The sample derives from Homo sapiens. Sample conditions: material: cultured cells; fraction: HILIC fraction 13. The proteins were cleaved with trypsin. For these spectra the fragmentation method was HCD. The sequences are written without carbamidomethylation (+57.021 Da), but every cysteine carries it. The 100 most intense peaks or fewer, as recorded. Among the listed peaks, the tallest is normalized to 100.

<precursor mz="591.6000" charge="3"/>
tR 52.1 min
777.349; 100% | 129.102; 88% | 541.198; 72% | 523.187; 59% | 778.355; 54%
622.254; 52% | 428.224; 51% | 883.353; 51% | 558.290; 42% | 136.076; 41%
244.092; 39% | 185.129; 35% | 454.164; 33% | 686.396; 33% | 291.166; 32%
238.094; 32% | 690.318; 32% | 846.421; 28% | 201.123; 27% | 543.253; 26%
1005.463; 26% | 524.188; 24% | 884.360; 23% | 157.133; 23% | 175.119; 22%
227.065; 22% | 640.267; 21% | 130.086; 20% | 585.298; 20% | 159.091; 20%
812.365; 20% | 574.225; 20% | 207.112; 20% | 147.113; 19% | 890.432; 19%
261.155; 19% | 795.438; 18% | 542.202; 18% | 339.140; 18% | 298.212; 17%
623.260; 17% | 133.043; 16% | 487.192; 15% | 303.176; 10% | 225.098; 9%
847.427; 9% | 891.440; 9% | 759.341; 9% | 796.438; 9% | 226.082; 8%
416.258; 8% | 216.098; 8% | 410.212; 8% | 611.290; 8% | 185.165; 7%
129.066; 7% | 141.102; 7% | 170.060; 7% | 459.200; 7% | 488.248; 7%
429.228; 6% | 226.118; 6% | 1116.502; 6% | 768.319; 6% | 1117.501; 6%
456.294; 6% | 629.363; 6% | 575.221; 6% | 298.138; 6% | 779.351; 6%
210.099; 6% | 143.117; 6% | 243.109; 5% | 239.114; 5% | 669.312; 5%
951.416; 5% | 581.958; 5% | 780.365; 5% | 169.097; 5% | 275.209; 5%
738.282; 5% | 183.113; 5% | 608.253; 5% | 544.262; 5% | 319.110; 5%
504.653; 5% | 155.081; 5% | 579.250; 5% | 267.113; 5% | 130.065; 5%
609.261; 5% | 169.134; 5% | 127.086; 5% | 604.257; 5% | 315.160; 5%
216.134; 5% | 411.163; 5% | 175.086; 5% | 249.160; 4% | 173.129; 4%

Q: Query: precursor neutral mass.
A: 1771.778 Da; that is (m/z − 1.00728) times 3.

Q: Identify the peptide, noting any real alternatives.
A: (carb)-GHTDSVQDISFDHSGK
Est. probability: 0.99

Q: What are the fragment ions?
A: y1-H2O 129.102 | y1-NH3 130.086 | y1 147.113 | internal IS-CO 173.129 | internal IS-H2O 183.113 | internal IS 201.123 | a2 210.099 | internal QD-CO 216.098 | internal HS 225.098 | b2 238.094 | internal HT 239.114 | internal QD 244.092 | y3 291.166 | b3 339.140 | y4-H2O 410.212 | y4 428.224 | y4 M+1 429.228 | b4 454.164 | internal SFDH 487.192 | b5-H2O 523.187 | b5-H2O M+1 524.188 | b5 541.198 | b5 M+1 542.202 | y5 543.253 | b6-H2O 622.254 | b6-H2O M+1 623.260 | b6 640.267 | y6 690.318 | y7-H2O 759.341 | b7 768.319 | y7 777.349 | y7 M+1 778.355 | b8 883.353 | b8 M+1 884.360 | y8 890.432 | y8 M+1 891.440 | y9 1005.463 | y10-NH3 1116.502 | y10-NH3 M+1 1117.501

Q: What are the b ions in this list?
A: b2, b3, b4, b5, b6, b7 and b8.